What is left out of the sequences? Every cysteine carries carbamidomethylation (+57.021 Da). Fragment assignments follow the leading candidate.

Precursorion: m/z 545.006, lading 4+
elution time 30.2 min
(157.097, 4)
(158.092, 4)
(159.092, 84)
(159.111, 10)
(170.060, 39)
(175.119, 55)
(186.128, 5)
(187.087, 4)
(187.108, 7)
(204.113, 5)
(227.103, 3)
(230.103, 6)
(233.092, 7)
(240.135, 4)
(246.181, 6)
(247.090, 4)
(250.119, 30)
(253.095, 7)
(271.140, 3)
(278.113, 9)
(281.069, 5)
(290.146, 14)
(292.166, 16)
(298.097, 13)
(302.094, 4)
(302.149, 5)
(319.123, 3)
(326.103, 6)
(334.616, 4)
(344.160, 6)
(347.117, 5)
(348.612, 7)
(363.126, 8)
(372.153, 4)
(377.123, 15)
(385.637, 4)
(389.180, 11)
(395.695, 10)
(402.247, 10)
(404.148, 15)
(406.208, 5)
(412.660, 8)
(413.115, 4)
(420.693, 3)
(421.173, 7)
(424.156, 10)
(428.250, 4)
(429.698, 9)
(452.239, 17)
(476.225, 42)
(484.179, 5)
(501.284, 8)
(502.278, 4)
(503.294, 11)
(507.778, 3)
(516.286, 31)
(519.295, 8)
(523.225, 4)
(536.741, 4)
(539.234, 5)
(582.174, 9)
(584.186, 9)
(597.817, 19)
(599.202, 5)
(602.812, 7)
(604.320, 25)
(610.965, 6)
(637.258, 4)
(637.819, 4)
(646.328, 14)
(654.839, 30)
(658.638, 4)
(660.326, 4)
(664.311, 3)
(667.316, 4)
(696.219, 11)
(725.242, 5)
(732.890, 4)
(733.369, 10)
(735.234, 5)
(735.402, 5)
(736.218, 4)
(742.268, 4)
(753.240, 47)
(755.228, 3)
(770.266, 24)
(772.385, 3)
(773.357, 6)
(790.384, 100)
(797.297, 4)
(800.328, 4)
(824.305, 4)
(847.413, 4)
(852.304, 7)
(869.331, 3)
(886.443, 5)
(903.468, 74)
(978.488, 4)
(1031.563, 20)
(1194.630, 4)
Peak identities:
y1 +R	175.12
y2 +D	290.15
y3 +W	476.23
y4 +K	604.32
y5 +E	733.37
y6 +G	790.38
y6^2	395.70
y7 +I	903.47
y7^2	452.24
y8 +K	1031.56
y8^2	516.29
y9 +Y	1194.63
y9^2	597.82
y10^2 +N	654.84
y12^2 +GV	732.89
y14^2 +DN	847.41
y15^3 +H	610.97
y16^3 +C	664.31
b2 +WC	347.12
b3 +H	484.18
b4 +D	599.20
b6 +NG	770.27
b6^2	385.64
b7 +V	869.33
y1-NH3	158.09
y3-NH3^2	230.10
y6-NH3	773.36
y7-NH3	886.44
y10-NH3^2	646.33
b5-NH3	696.22
b5-NH3^2	348.61
b6-NH3	753.24
b6-NH3^2	377.12
b7-NH3	852.30
a2	319.12
a6	742.27
internal-GV	157.10
internal-NY-CO	250.12
internal-HD	253.10
internal-NGV	271.14
internal-NY	278.11
internal-YK	292.17
internal-CH	298.10
internal-NYK	406.21
internal-HDNG	424.16
internal-KIGE	428.25
internal-NYKI	519.30
imm. W	159.09
Possible sequences:
1. WCHDNGVNYKIGEKWDR (high)
Formula: C96H137N29O28S; Intensity explained: 72%; Bond coverage: 16 of 16; Protein: Fibronectin (FN1, P02751); Location: 2341-2357; Protein's organism: Homo sapiens; Measured neutral mass: 2175.995 Da

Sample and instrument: Taxon: Homo sapiens. Protease: trypsin. Fragmentation used: HCD.